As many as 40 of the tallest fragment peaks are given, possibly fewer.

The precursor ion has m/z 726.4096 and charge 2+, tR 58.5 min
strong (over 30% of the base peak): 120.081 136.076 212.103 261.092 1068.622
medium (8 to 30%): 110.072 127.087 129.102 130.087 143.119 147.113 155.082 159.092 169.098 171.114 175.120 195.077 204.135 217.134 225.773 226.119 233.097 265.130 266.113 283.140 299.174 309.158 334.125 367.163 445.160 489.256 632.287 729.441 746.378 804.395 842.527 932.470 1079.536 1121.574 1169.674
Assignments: y1+ (175.120); y6+ (729.441); y7+ (842.527); y9+ (1068.622); y10+ (1169.674); b2+ (212.103); b3+ (283.140); b2-NH3+ (195.077); b3-H2O+ (265.130); b3-NH3+ (266.113); b4-NH3+ (367.163); imm(W) (159.092)
Sequence: NPATPELWLAAIR
Confidence in the match: 0.90
Alternative assignments: none found
Elemental formula: C67H106N18O18; Share of listed intensity explained: 38%; Bonds covered: 6 of 12; Order not fixed by the main ion series: N1-P2, P5-E6, W8-I12

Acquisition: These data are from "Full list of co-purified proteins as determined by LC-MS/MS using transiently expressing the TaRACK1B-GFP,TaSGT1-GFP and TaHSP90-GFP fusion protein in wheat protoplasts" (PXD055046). Sample: Triticum aestivum. Experimental condition: material: protoplasts; genotype: transient expression of TaSGT1-GFP; treatment: bait TaSGT1-GFP; time: 16 h after transfection; extract: immunoprecipitation eluate. Proteins were subjected to digestion with trypsin. Fragmentation method: HCD.